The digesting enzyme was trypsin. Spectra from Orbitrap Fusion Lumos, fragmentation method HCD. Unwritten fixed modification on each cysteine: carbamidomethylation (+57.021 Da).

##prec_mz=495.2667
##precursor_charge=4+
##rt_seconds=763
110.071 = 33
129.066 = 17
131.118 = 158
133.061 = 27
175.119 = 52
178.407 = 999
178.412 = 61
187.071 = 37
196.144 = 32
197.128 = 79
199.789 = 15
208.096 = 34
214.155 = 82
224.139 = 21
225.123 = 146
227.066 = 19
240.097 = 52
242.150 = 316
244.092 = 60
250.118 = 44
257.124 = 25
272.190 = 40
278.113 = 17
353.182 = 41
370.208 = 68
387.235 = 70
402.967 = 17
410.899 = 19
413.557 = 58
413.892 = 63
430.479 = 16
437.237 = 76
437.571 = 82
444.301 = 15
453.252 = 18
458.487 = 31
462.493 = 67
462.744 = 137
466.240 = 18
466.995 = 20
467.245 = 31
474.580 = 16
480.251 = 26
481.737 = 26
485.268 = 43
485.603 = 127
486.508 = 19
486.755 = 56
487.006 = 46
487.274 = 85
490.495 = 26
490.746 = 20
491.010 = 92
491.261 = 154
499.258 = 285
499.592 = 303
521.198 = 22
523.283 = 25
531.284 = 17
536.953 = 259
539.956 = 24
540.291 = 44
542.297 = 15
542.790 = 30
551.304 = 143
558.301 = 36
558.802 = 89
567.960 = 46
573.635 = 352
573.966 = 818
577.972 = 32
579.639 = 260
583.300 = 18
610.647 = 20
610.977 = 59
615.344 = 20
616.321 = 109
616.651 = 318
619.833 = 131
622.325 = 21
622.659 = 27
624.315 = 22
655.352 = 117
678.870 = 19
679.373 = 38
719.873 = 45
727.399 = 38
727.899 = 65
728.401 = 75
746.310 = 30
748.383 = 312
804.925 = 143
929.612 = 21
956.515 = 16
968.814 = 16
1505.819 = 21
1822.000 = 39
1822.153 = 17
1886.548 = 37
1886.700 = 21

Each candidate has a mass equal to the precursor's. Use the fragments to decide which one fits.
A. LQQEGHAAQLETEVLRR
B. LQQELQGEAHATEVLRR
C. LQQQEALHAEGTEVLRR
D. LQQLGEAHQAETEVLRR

Best fit: D

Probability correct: 99%
Assigned peaks: 242.150 is b2; 748.383 is y13^2; 499.592 is y13^3 iso1; 499.258 is y13^3; 579.639 is y15^3; 536.953 is y14^3; 491.261 is parent-NH3^4 iso1; 225.123 is b2-NH3; 551.304 is y9^2; 804.925 is y14^2; 619.833 is y10^2; 655.352 is y11^2; 491.010 is parent-NH3^4; 487.274 is y8^2; 437.571 is y11^3 iso1; 214.155 is a2; 437.237 is y11^3; 387.235 is y6^2; 370.208 is b3; 413.892 is y10^3 iso1; 413.557 is y10^3; 175.119 is y1; 719.873 is y12^2; 353.182 is b3-NH3; 272.190 is y4^2; 110.071 is imm H; 467.245 is y16^4 iso1; 542.790 is y9-NH3^2; 622.659 is y16^3 iso1; 480.251 is y12^3; 523.283 is b5-NH3; 622.325 is y16^3; 224.139 is b2-H2O; 466.995 is y16^4; 402.967 is y14^4; 956.515 is y8-NH3; 542.297 is y9-H2O^2; 444.301 is y3